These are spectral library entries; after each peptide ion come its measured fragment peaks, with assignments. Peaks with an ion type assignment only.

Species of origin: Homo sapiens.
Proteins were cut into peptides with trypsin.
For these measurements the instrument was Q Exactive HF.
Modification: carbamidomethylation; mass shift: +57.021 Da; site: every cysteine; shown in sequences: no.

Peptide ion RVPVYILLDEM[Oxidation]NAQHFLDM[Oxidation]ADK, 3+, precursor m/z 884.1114
110.072,71.34% <imm(H)>
120.081,97.02% <imm(F)>
129.103,81.59% <y1-H2O>
130.087,39.04% <y1-NH3>
136.076,100.00% <imm(Y)>
147.114,51.27% <y1>
262.142,15.05% <y2>
333.181,14.38% <y3>
416.217,15.39% <y4-CH4SO>
480.218,15.45% <y4>
615.366,24.96% <b5>
728.453,56.98% <b6>
791.398,25.88% <y7-CH4SO>
841.530,26.56% <b7>
855.387,18.48% <y7>
862.783,55.66% <prec-CH4SO 3+>
878.431,20.24% <prec-NH3 3+>
928.465,18.07% <y8-CH4SO>
954.633,21.64% <b8>
992.456,24.04% <y8>
1069.657,43.80% <b9>
1198.687,19.92% <b10>
Conf.: 0.99